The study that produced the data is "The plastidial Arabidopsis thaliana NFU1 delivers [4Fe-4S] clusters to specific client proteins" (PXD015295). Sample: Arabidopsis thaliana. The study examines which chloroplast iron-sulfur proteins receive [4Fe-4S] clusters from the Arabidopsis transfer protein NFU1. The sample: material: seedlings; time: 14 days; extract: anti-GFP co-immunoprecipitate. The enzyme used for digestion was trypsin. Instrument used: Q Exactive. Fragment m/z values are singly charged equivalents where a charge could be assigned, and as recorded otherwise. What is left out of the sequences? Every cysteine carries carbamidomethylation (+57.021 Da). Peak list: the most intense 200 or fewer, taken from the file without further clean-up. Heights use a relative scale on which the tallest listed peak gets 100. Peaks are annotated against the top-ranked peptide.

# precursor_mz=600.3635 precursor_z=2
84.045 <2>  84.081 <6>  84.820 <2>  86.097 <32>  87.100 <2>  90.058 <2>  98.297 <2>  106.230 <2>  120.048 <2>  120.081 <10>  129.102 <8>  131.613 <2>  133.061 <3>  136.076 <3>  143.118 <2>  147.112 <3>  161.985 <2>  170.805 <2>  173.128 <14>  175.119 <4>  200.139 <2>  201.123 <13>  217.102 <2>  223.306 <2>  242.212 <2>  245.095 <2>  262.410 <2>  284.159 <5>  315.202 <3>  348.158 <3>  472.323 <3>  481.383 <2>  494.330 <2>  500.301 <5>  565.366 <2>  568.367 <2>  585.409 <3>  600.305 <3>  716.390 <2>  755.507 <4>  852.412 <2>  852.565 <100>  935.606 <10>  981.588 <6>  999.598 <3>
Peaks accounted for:
imm L/I	86.10
imm L/I iso1	87.10
a_2	173.13
y_1	175.12
b_2	201.12
int(M(+15.99)P)	245.10
b_3-CH4SO	284.16
b_3	348.16
y_4	472.32
int(PGLLL)	494.33
y_9²⁺	500.30
int(PGLLLA)	565.37
y_5	585.41
y_7	755.51
y_8	852.57
y_9-CH4SO	935.61
y_9	999.60
Top candidate: SLM(+15.99)PGLLLAIR [0.99]
Calculated mass: 1198.7108 Da
Bond coverage: 6 of 10
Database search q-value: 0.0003
Observed mass: 1198.712 Da
Residues the ladder does not order: S1-L2, G5-L6, L8-I10